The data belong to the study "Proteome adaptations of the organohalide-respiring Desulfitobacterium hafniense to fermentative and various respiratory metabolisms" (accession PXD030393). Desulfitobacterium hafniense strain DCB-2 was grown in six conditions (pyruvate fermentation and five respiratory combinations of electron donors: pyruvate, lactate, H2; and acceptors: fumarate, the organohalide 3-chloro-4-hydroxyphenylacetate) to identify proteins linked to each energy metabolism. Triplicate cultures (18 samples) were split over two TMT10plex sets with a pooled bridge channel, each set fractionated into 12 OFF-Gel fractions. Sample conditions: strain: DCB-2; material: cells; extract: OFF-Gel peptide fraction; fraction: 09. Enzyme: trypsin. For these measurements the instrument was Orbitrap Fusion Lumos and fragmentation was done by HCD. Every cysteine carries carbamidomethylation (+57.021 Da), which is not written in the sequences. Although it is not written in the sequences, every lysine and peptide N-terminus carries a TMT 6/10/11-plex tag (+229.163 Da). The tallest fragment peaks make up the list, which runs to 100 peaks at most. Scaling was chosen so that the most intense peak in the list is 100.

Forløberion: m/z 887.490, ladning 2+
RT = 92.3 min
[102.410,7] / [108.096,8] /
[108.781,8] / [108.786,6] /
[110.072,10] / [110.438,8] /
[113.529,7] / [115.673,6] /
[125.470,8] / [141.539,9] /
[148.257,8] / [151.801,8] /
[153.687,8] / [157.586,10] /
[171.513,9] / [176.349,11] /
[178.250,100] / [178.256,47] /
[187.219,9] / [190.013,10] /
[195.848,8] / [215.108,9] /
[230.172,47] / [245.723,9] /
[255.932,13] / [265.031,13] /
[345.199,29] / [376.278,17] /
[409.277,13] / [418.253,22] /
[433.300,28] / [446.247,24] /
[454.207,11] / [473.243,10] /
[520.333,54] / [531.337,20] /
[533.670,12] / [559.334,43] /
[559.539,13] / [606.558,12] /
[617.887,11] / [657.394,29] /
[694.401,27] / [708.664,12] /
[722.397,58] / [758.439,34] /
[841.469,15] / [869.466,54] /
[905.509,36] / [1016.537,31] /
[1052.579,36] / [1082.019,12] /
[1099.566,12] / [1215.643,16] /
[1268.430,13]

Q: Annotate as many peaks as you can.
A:
m/z 110.072: H immonium
m/z 230.172: intact tag
m/z 345.199: b1
m/z 376.278: y1
m/z 418.253: a2
m/z 433.300: y2
m/z 446.247: b2
m/z 520.333: y3
m/z 531.337: a3
m/z 559.334: b3
m/z 657.394: y4
m/z 694.401: a4
m/z 722.397: b4
m/z 758.439: y5
m/z 841.469: a5
m/z 869.466: b5
m/z 905.509: y6
m/z 1016.537: b6
m/z 1052.579: y7
m/z 1099.566: b7-H2O
m/z 1215.643: y8

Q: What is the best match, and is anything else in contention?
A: DTLYFFTHSGK (very high)

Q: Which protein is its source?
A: DNA topoisomerase (ATP-hydrolyzing) (Dhaf_2677, B8FW91), residues 553 to 563.